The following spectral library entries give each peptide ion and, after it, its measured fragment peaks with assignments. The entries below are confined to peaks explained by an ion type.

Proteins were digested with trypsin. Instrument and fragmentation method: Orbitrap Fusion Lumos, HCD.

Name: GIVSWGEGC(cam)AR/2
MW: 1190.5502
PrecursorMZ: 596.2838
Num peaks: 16
143.119 364 a2
159.091 91 W immonium
171.113 252 b2
175.118 125 y1
187.107 105 int(VS)
246.156 158 y2
270.181 163 b3
357.213 86 b4
409.665 76 y7-NH3 2+
418.182 93 y7 2+
463.208 175 y4
592.256 88 y5
649.274 999 y6
835.347 471 y7
922.384 979 y8
1021.459 228 y9
Confidence in the match: near certain

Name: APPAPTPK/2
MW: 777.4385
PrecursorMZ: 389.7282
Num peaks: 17
129.103 166 y1-H2O
130.086 89 y1-NH3
141.103 623 a2
147.112 118 y1
169.098 215 b2
226.154 91 y2-H2O
244.166 212 y2
305.681 59 y6 2+
345.201 71 y7-H2O 2+
354.210 281 y7 2+
367.198 145 int(PAPT)
424.255 148 y4-H2O
442.269 219 y4
513.304 84 y5
517.280 54 b6-H2O
592.347 66 y6-H2O
610.358 999 y6
Confidence in the match: near certain